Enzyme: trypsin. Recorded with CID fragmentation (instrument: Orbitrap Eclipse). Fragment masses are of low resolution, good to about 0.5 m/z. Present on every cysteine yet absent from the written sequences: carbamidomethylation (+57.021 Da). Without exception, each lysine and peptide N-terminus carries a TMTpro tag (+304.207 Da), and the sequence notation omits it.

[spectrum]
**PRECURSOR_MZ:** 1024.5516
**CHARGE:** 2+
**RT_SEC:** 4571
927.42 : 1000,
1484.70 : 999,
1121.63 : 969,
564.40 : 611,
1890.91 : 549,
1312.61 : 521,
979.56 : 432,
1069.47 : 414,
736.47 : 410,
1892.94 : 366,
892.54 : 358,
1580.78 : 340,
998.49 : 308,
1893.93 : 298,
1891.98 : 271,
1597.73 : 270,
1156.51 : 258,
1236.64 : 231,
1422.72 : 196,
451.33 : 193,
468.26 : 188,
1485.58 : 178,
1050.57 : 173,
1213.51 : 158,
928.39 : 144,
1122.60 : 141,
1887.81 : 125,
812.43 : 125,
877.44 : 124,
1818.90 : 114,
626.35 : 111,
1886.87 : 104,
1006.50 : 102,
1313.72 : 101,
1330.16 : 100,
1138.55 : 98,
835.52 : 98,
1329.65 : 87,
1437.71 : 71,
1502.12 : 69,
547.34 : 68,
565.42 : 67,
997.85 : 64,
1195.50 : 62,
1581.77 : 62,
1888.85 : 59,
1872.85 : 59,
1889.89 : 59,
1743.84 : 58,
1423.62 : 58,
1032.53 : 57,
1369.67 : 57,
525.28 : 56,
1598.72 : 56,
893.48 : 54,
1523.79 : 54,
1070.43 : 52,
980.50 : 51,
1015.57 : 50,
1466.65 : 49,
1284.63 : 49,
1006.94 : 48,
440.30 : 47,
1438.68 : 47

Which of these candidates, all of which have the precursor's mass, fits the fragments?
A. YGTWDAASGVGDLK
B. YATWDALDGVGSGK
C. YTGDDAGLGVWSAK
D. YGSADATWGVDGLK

Answer: A, YGTWDAASGVGDLK.

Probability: 99%
Explained peaks:
440.30,a1+
451.33,y1+
468.26,b1+
525.28,b2+
547.34,y2-NH3+
564.40,y2+
565.42,y2+ 13C
626.35,b3+
736.47,y4+
812.43,b4+
835.52,y5+
892.54,y6+
893.48,y6+ 13C
927.42,b5+
928.39,b5+ 13C
979.56,y7+
998.49,b6+
1015.57,precursor-H2O++
1032.53,y8-H2O+
1050.57,y8+
1069.47,b7+
1070.43,b7+ 13C
1121.63,y9+
1122.60,y9+ 13C
1138.55,b8-H2O+
1156.51,b8+
1195.50,b9-H2O+
1213.51,b9+
1236.64,y10+
1284.63,a10+
1312.61,b10+
1313.72,b10+ 13C
1369.67,b11+
1422.72,y11+
1423.62,y11+ 13C
1466.65,b12-H2O+
1484.70,b12+
1485.58,b12+ 13C
1523.79,y12+
1580.78,y13+
1581.77,y13+ 13C
1597.73,b13+
1598.72,b13+ 13C